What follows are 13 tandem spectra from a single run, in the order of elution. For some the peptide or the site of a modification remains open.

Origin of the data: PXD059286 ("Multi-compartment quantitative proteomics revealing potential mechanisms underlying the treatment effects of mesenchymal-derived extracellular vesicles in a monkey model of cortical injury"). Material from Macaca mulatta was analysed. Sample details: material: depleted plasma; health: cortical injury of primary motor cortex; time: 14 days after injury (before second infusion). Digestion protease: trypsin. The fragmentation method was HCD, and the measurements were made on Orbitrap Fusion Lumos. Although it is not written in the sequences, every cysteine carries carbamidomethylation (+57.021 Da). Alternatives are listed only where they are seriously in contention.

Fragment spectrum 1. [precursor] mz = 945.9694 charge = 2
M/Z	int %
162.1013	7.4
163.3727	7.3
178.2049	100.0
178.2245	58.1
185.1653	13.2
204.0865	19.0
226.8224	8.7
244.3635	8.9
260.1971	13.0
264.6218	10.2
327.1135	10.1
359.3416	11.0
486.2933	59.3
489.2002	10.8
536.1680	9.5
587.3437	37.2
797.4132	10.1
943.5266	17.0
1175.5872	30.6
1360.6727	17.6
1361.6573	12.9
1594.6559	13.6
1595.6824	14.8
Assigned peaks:
- 260.1971: y2 +LK
- 486.2933: y4 +PE
- 587.3437: y5 +T
- 943.5266: y8 +EQV
- 1175.5872: y10 +TM
- 1360.6727: y12 +GQ
- 185.1653: a2
Proposed peptides:
1. VIGNM[Oxidation]GQTMEQVTPELK | good
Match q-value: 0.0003
Order taken from the database: V1-M5, G6-Q7, T8-M9, E10-V12, P14-E15, L16-K17

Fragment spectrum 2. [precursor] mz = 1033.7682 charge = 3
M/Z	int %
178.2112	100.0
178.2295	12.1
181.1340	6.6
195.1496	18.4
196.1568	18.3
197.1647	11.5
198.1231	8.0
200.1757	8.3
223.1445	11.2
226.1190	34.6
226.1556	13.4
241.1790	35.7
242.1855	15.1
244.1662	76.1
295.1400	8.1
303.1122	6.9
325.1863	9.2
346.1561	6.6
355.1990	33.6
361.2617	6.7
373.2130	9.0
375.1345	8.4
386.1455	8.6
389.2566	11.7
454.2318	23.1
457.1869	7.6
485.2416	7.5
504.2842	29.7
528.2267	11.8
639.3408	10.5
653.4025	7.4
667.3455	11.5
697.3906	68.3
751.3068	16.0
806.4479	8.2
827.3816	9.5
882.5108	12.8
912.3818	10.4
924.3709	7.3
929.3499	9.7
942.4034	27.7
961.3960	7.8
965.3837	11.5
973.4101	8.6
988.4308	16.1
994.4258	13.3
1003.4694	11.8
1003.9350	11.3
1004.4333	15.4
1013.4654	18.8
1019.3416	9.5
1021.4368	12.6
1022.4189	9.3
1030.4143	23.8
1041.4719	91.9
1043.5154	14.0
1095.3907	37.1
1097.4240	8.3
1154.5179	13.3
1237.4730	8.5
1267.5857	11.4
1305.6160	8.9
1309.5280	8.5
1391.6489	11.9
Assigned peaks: none
Proposed peptides: unassigned

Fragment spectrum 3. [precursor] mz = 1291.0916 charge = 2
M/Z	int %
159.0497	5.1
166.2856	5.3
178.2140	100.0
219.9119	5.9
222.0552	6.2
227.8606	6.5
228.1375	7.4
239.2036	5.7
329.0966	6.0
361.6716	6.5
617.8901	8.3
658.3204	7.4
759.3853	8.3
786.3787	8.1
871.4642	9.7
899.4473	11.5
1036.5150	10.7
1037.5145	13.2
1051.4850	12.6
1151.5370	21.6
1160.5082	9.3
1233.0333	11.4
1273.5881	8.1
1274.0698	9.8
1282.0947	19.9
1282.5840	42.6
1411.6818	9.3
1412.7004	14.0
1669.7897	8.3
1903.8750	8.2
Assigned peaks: none
Proposed peptides: unknown

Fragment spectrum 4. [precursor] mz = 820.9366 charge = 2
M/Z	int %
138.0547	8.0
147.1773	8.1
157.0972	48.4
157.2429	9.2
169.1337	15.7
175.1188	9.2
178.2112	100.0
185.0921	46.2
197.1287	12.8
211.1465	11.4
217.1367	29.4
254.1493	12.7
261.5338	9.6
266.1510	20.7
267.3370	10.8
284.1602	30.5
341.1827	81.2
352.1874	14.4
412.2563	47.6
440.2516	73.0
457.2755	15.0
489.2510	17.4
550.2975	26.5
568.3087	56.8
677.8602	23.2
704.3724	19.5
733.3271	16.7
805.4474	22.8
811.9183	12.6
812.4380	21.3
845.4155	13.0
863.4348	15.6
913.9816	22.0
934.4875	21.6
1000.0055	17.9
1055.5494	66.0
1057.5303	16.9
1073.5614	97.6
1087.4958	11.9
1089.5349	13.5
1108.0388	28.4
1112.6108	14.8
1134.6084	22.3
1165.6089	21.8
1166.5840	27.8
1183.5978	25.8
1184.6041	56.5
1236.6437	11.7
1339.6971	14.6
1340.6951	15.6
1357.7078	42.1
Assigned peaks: none
Proposed peptides: no confident match

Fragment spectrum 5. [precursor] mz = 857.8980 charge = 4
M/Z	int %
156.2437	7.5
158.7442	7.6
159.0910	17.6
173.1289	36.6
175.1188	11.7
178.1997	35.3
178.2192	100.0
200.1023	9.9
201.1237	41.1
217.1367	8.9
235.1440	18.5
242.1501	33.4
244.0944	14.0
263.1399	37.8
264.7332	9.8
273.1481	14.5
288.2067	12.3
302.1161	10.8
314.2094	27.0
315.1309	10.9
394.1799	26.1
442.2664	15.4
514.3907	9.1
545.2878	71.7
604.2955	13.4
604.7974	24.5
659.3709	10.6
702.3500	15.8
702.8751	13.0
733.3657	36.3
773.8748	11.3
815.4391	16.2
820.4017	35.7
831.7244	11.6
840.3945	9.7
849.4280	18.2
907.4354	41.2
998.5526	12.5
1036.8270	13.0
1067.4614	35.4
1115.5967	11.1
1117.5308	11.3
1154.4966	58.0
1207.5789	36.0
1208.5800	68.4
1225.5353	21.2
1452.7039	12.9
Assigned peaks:
- 175.1188: y1 +R
- 288.2067: y2 +I
- 545.2878: y4 +PC
- 273.1481: y4^2+
- 733.3657: y6 +ST
- 820.4017: y7 +S
- 907.4354: y8 +S
- 1067.4614: y9 +C
- 1154.4966: y10 +S
- 1225.5353: y11 +A
- 201.1237: b2 +SL
- 314.2094: b3 +L
- 442.2664: b4 +Q
- 173.1289: a2
- 200.1023: int(QA)
- 242.1501: int(LQ)
- 244.0944: int(DQ)
- 302.1161: int(WD)
- 315.1309: int(DQA)
- 159.0910: imm(W)
Proposed peptides:
1. SLLQPNKFGGTICSGDVWDQASCSSSTPCIR | good
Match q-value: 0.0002
Order taken from the database: S1-L2, P5-Q20, S26-T27, P28-C29

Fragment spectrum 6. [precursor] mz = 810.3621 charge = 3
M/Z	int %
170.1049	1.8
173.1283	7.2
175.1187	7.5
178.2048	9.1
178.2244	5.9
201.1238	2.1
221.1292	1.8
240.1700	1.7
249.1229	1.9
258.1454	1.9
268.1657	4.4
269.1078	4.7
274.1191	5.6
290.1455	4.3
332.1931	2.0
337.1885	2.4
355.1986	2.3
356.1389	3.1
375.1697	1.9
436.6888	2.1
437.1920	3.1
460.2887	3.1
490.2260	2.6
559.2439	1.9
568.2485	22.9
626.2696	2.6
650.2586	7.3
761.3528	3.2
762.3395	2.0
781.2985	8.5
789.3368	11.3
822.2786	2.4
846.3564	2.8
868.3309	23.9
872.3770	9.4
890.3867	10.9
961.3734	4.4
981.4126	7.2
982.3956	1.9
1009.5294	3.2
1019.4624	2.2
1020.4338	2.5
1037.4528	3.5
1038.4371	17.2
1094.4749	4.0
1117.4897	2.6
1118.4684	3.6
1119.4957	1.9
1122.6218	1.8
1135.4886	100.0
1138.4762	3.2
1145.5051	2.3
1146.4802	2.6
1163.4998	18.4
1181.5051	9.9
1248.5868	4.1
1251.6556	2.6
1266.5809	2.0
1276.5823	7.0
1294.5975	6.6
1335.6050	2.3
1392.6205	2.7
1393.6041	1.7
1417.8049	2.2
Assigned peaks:
- 175.1187: y1 +R
- 290.1455: y2 +D
- 490.2260: y4 +AE
- 650.2586: y5 +C
- 781.2985: y6 +M
- 868.3309: y7 +S
- 981.4126: y8 +L
- 1038.4371: y9 +G
- 1135.4886: y10 +P
- 568.2485: y10^2+
- 1335.6050: y12 +SL
- 1392.6205: y13 +G
- 269.1078: b2 +MH
- 356.1389: b3 +S
- 626.2696: b6 +VNG
- 789.3368: b7 +Y
- 890.3867: b8 +T
- 1037.4528: b9 +F
- 1094.4749: b10 +G
- 1181.5051: b11 +S
- 1294.5975: b12 +L
- 1117.4897: y10-18
- 1118.4684: y10-17
- 559.2439: y10-18^2+
- 761.3528: y14-18^2+
- 872.3770: b8-18
- 436.6888: b8-18^2+
- 1020.4338: b9-17
- 1163.4998: b11-18
- 1276.5823: b12-18
- 173.1283: int(SL-28)
- 201.1238: int(SL)
- 221.1292: int(TF-28)
- 249.1229: int(TF)
- 258.1454: int(GSL)
- 268.1657: int(LPG)
- 355.1986: int(GSLP)
Proposed peptides:
1. MHSVNGYTFGSLPGLSMCAEDR | firm
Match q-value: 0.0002
Order taken from the database: M1-H2, V4-G6, A19-E20

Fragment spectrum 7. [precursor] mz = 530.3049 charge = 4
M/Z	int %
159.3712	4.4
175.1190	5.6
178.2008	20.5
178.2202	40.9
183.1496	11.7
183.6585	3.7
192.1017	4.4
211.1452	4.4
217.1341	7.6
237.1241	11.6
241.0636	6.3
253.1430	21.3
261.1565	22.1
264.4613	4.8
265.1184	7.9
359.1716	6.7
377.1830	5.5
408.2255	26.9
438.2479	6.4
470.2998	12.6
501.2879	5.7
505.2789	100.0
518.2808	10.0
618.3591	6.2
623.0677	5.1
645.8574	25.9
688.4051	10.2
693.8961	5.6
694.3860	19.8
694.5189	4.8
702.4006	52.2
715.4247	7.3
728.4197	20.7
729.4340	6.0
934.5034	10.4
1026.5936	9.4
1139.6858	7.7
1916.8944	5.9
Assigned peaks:
- 261.1565: y3 +GGK
- 408.2255: y4 +F
- 505.2789: y5 +P
- 253.1430: y5^2+
- 618.3591: y6 +L
- 265.1184: b2 +YT
- 934.5034: b8
- 645.8574: b11^2+ +KVE
- 702.4006: b12^2+ +I
- 237.1241: a2
- 183.1496: int(IP-28)
- 211.1452: int(IP)
- 359.1716: int(PFGG)
- 470.2998: int(LKVE)
Proposed peptides:
1. YTLNKNSLKVEIPLPFGGK | good
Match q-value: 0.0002
Order taken from the database: Y1-T2, L3-L8, K9-E11, G17-K19

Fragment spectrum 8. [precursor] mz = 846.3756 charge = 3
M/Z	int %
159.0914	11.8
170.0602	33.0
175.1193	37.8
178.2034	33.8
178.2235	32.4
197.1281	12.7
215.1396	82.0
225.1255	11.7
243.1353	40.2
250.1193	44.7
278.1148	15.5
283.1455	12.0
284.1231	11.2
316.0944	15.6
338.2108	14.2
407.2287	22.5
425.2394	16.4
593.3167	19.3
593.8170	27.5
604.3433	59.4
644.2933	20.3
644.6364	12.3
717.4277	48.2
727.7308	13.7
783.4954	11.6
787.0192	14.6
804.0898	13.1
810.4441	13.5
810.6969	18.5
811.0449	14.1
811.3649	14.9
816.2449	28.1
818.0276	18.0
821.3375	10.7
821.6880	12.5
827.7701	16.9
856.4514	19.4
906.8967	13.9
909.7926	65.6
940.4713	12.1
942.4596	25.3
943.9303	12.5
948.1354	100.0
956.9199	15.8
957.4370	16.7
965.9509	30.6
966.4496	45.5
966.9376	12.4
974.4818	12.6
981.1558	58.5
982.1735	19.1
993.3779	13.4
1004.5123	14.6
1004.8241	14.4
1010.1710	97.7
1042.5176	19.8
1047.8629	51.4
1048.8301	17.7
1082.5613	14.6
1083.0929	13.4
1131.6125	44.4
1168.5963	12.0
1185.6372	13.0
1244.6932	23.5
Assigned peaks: none
Proposed peptides: not identified

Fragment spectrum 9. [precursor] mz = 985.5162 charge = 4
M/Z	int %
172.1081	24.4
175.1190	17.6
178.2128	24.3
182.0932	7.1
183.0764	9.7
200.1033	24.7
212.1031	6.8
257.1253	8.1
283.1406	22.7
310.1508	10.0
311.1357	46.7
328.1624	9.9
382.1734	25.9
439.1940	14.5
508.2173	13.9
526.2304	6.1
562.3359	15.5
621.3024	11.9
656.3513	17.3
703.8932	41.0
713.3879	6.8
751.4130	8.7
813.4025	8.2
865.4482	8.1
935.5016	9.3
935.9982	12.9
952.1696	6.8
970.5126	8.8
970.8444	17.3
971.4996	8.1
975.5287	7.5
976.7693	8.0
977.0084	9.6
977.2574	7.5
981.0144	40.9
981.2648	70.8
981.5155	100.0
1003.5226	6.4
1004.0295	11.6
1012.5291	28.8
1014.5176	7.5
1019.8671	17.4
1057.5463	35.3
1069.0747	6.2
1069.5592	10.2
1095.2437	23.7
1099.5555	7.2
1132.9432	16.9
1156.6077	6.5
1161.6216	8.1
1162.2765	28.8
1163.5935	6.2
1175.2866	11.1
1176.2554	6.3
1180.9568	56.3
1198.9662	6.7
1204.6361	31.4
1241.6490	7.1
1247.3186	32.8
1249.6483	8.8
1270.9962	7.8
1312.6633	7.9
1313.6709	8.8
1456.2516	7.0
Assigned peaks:
- 175.1190: y1 +R
- 562.3359: y9^2+
- 703.8932: y12^2+ +APD
- 935.5016: y17^2+
- 656.3513: y18^3+ +P
- 1012.5291: y19^2+ +G
- 1069.0747: y20^2+ +L
- 1161.6216: y22^2+ +GQ
- 970.5126: y29^3+
- 1057.5463: y31^3+ +NF
- 1095.2437: y32^3+ +L
- 1132.9432: y33^3+ +L
- 1180.9568: y35^3+ +GS
- 1204.6361: y36^3+ +A
- 1247.3186: y38^3+ +GA
- 1270.9962: y39^3+ +A
- 200.1033: b2 +QA
- 257.1253: b3 +G
- 328.1624: b4 +A
- 1003.5226: y19-18^2+
- 1004.0295: y19-17^2+
- 182.0932: b2-18
- 183.0764: b2-17
- 310.1508: b4-18
- 311.1357: b4-17
- 382.1734: b5-17
- 439.1940: b6-17
- 526.2304: b7-17
- 751.4130: b9-18
- 865.4482: b10-18
- 1312.6633: b15-18
- 172.1081: a2
- 981.0144: precursor-18^4+
- 981.2648: precursor-17^4+
- 935.9982: y17^2+ 13C
- 970.8444: y29^3+ 13C
- 981.5155: precursor-17^4+ 13C
- 1313.6709: b15-18 13C
Proposed peptides:
1. QAGAAGSLLNFGSGVLSSGQLGPPGPPDAPDRAALHPFRR | good
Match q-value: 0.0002
From protein: Inter-alpha-trypsin inhibitor heavy chain 4 (ITIH4, F7GAF7)
Taxon: Macaca mulatta
Order taken from the database: G6-S7, N10-F11, G12-S18, G19-Q20, P24-D28, A29-D31, R32-R39

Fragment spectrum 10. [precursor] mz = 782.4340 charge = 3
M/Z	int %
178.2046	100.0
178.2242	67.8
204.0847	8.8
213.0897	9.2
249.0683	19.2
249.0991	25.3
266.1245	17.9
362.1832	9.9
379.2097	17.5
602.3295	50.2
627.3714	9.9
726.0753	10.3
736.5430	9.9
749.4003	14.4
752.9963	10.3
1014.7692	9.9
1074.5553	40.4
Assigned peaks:
- 602.3295: y5
- 749.4003: y6 +F
- 1074.5553: y9 +PDL
- 266.1245: b2 +QH
- 379.2097: b3 +L
- 249.0991: b2-17
- 362.1832: b3-17
- 627.3714: b11-18^2+
Proposed peptides:
1. QHLPLIKMNPVPDLFPPNFK | good
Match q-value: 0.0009
Order taken from the database: Q1-H2, P4-V11, P12-L14, P16-K20

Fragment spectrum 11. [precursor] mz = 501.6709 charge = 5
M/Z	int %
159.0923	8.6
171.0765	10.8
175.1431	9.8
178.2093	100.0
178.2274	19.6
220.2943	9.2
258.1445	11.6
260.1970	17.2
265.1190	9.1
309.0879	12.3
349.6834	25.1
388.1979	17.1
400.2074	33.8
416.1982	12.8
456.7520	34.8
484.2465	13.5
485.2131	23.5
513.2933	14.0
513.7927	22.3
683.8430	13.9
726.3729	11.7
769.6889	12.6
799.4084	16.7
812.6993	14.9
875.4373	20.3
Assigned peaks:
- 349.6834: y6^2+
- 799.4084: y7 +T
- 400.2074: y7^2+
- 456.7520: y8^2+ +L
- 513.2933: y9^2+ +I
- 875.4373: b7
- 683.8430: b11^2+
Proposed peptides:
1. KMLEEIMKYEALILTHDASIR | good
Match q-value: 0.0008
Order taken from the database: K1-M7, K8-A11, H16-R21

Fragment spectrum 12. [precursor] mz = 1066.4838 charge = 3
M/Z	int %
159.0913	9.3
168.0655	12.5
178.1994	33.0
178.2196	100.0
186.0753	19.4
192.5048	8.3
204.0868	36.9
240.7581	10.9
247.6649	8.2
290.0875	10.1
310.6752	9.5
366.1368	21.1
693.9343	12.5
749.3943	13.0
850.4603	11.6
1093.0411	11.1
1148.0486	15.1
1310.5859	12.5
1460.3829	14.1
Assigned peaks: none
Proposed peptides: unidentified

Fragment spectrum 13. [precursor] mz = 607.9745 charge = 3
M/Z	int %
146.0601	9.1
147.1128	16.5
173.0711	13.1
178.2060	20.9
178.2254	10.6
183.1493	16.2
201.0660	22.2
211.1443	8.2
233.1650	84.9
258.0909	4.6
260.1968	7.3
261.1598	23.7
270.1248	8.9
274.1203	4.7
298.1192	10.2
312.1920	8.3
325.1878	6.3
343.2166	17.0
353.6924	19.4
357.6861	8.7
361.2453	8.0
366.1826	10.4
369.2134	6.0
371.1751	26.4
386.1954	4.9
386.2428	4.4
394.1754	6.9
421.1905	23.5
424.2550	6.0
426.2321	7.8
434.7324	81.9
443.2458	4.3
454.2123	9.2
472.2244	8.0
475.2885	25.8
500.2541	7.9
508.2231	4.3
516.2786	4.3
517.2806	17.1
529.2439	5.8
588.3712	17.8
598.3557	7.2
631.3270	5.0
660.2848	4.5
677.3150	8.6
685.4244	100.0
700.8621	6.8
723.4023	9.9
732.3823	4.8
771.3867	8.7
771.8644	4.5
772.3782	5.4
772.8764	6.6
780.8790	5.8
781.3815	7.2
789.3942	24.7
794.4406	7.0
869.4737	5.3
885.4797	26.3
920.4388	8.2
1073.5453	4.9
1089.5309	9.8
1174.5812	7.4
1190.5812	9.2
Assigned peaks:
- 147.1128: y1 +K
- 1089.5309: y8
- 1190.5812: y9 +T
- 781.3815: y13^2+
- 261.1598: b2 +IF
- 772.3782: y13-18^2+
- 772.8764: y13-17^2+
- 233.1650: a2
Proposed peptides:
1. IFADGKTWSYTYLEK | tentative